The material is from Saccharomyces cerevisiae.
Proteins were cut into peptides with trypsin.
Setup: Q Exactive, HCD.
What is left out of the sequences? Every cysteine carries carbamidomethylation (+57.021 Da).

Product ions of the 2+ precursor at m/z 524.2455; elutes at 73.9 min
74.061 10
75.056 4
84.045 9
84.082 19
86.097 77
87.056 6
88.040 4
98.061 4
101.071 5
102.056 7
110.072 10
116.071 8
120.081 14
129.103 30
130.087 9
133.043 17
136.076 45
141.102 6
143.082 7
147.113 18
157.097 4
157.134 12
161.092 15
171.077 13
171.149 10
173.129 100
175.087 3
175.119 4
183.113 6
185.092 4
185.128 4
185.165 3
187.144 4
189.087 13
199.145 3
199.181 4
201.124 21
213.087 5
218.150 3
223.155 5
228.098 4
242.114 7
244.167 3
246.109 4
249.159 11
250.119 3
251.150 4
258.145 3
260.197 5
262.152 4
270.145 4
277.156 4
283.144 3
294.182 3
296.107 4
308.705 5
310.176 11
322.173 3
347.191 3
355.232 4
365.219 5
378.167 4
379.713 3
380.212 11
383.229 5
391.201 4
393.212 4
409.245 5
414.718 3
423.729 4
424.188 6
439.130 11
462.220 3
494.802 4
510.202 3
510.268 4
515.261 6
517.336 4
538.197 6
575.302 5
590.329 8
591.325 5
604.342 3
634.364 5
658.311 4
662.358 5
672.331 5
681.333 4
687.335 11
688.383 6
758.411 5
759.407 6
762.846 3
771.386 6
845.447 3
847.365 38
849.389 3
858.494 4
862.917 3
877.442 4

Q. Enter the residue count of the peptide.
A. 8 residues long.

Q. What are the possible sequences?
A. SLCYDVYK (98%)

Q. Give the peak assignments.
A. 84.082: imm(K-NH3) | 86.097: imm(L/I) | 88.040: imm(D) | 129.103: y1-H2O | 130.087: y1-NH3 | 133.043: imm(C(cam)) | 136.076: imm(Y) | 147.113: y1 | 173.129: a2 | 183.113: b2-H2O | 201.124: b2 | 310.176: y2 | 378.167: YDV internal | 409.245: y3 | 424.188: y6++ | 439.130: CYD internal | 538.197: CYDV internal | 687.335: y5 | 847.365: y6

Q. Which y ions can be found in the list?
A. y1, y2, y3, y5 and y6.

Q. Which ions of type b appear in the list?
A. b2.

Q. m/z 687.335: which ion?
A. Ion: y5. m/z: 687.335. Corresponds to the last 5 residues (YDVYK), charge 1+.